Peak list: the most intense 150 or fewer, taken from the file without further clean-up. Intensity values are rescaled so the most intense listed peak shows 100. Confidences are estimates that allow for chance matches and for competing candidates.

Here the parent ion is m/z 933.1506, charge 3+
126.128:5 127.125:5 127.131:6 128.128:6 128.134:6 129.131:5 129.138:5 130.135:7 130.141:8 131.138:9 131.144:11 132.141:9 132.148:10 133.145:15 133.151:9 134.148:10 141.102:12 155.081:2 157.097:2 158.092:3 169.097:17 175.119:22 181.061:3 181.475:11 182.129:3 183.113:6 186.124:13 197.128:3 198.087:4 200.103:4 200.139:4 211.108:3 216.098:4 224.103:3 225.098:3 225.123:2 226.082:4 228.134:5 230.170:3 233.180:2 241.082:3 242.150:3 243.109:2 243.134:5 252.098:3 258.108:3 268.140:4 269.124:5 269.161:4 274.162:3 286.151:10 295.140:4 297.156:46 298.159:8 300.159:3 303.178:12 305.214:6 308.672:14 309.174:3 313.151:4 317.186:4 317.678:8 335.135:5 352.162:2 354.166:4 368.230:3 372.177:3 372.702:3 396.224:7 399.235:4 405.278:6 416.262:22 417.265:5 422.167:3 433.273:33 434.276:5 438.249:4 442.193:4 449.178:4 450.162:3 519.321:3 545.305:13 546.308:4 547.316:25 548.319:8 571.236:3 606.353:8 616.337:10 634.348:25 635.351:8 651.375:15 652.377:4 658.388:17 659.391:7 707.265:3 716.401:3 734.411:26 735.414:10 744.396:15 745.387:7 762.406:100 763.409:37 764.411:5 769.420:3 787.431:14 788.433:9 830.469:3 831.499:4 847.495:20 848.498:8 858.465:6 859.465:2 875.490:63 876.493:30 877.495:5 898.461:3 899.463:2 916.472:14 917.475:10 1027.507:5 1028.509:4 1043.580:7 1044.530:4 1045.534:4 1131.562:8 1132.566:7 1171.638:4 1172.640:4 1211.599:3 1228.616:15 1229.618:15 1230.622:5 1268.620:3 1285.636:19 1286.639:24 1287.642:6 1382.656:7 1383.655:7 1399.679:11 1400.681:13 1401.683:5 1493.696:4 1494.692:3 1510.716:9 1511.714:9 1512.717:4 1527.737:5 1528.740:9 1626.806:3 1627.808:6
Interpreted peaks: y1 175.12 | y2 303.18 | y3 416.26 | y4 545.31 | y5 658.39 | y6 787.43 | y7 916.47 | y8 1044.53 | y9 1131.56 | y10 1228.62 | y11 1285.64 | y12 1399.68 | y13 1527.74 | y14 1626.81 | b1 433.27 | b2 547.32 | b3 634.35 | b4 762.41 | b5 875.49 | b7 1043.58 | b8 1171.64 | y1-NH3 158.09 | y2-NH3 286.15 | y3-NH3 399.24 | y6-H2O 769.42 | y7-H2O 898.46 | y8-NH3 1027.51 | y10-NH3 1211.60 | y11-NH3 1268.62 | y12-NH3 1382.66 | y13-NH3 1510.72 | b3-H2O 616.34 | b4-H2O 744.40 | b4-NH3 745.39 | b5-NH3 858.47 | a1 405.28 | a2 519.32 | a3 606.35 | a4 734.41 | a5 847.50 | internal-PA-CO 141.10 | internal-GP 155.08 | internal-PA 169.10 | internal-SQ-H2O 198.09 | internal-AQ 200.10 | internal-QV-CO 200.14 | internal-SQ 216.10 | internal-EL-H2O 225.12 | internal-QV 228.13 | internal-QL 242.15 | internal-QN 243.11 | internal-EL 243.13 | internal-QE 258.11 | internal-NGP 269.12 | internal-PSQ-H2O 295.14 | internal-PAQ 297.16 | internal-PSQ 313.15 | internal-EEL-H2O 354.17 | internal-EEL 372.18 | internal-PAQV 396.22 | internal-PSQE 442.19 | internal-PSQEE 571.24 | cleaved tag 305.21 | tag reporter 126.13 | tag reporter 127.13 | tag reporter 127.13 | tag reporter 128.13 | tag reporter 128.13 | tag reporter 129.13 | tag reporter 129.14 | tag reporter 130.14 | tag reporter 130.14 | tag reporter 131.14 | tag reporter 131.14 | tag reporter 132.14 | tag reporter 132.15 | tag reporter 133.15 | tag reporter 133.15 | tag reporter 134.15 | internal-PAQ 13C 298.16 | y3 13C 417.27 | b1 13C 434.28 | y4 13C 546.31 | b2 13C 548.32 | b3 13C 635.35 | y5 13C 659.39 | a4 13C 735.41 | b4 13C 763.41 | b4 13C2 764.41 | y6 13C 788.43 | a5 13C 848.50 | b5-NH3 13C 859.47 | b5 13C 876.49 | b5 13C2 877.50 | y7-H2O 13C 899.46 | y7 13C 917.48 | y8-NH3 13C 1028.51 | y8 13C 1045.53 | y9 13C 1132.57 | b8 13C 1172.64 | y10 13C 1229.62 | y10 13C2 1230.62 | y11 13C 1286.64 | y11 13C2 1287.64 | y12-NH3 13C 1383.66 | y12 13C 1400.68 | y12 13C2 1401.68 | y13-NH3 13C 1511.71 | y13-NH3 13C2 1512.72 | y13 13C 1528.74
ID: [TMTpro]-QNSQLPAQVQNGPSQEELEIQR
Est. probability: 99%
Precursor error: -1.0 ppm; Intensity explained: 87%; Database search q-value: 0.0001

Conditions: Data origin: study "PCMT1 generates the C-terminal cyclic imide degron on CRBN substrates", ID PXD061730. The study's record names Homo sapiens and Mus musculus. The sample: run type: fraction series; material: hippocampus; tmt channels: wild type and Crbn knockout mice (4 each); fraction: 14. Cleavage enzyme: trypsin. The mass spectrometer used was Orbitrap Eclipse, with HCD as the fragmentation method.